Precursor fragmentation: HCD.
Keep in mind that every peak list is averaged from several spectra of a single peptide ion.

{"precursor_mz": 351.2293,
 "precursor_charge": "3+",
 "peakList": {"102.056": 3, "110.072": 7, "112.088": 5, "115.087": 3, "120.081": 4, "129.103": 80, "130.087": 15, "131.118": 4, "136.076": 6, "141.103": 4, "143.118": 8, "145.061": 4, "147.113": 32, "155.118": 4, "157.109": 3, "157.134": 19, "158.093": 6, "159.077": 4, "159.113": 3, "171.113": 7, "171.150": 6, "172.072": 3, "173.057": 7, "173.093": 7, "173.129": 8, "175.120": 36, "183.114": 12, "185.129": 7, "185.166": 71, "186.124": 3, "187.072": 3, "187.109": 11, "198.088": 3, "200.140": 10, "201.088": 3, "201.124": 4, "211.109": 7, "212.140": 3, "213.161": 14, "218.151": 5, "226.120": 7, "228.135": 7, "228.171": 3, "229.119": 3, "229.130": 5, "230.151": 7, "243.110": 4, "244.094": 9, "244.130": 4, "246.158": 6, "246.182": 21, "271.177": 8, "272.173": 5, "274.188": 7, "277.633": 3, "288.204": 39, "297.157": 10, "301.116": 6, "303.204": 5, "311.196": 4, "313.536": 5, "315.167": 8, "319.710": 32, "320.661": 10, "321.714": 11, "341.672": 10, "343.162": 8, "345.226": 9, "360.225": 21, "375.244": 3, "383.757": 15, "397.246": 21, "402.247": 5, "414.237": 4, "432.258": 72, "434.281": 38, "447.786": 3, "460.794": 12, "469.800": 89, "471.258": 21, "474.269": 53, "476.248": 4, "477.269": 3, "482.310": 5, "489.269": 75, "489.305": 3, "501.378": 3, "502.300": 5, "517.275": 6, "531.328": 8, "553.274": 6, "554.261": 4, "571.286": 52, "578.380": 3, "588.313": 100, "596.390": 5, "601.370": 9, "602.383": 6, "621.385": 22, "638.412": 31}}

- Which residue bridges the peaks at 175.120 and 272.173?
  The difference is 97.053, which corresponds to proline (P), residue mass 97.053.

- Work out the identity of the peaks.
  175.12: y1, 272.17: y2, 638.41: y5, 319.71: y5^2, 383.76: y6^2, 434.28: y7^2, 469.80: y8^2, 313.54: y8^3, 185.13: b2, 157.11: y1-H2O, 158.09: y1-NH3, 621.39: y5-NH3, 311.20: y5-NH3^2, 375.24: y6-NH3^2, 460.79: y8-H2O^2, 397.25: b4-NH3, 157.13: a2, 345.23: precursor-H2O^3, 112.09: imm. R-NH3

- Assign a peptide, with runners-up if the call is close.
  IATKPLRPR, 99%